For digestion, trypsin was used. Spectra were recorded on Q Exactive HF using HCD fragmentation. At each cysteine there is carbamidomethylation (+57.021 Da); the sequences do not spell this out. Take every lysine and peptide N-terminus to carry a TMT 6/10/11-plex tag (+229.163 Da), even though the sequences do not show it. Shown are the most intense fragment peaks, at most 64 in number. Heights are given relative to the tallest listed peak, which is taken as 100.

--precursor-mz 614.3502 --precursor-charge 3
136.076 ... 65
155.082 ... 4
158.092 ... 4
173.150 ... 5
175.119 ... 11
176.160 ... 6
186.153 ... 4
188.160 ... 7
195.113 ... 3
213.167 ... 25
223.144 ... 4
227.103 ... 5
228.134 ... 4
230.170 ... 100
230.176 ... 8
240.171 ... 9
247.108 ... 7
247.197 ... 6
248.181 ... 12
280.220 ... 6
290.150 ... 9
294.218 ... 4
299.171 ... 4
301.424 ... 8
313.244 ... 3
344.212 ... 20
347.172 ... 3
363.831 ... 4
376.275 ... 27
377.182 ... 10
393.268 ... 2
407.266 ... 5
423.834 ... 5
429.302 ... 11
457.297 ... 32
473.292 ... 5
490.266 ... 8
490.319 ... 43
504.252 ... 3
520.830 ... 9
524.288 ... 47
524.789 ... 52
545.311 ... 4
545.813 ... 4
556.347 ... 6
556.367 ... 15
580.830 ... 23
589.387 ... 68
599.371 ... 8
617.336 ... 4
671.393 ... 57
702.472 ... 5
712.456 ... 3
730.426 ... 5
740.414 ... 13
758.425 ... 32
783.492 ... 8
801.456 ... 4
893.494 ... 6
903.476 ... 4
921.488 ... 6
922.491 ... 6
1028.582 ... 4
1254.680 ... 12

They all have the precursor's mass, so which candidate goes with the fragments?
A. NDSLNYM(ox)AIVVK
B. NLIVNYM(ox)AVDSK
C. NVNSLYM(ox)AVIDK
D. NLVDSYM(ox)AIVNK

D (NLVDSYM(ox)AIVNK). The number of matched b and y ions is 2 for A, 4 for B, 2 for C and 10 for D.

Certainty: 0.99
Peak identities: y1 376.28 | y2 490.32 | y3 589.39 | y4 702.47 | b1 344.21 | b2 457.30 | b3 556.37 | b4 671.39 | b5 758.43 | b6 921.49 | y2-17 473.29 | b5-18 740.41 | b6-18 903.48 | a2 429.30 | a5 730.43 | a6 893.49 | imm. Y 136.08 | intact tag 230.17 | b6 isotope 922.49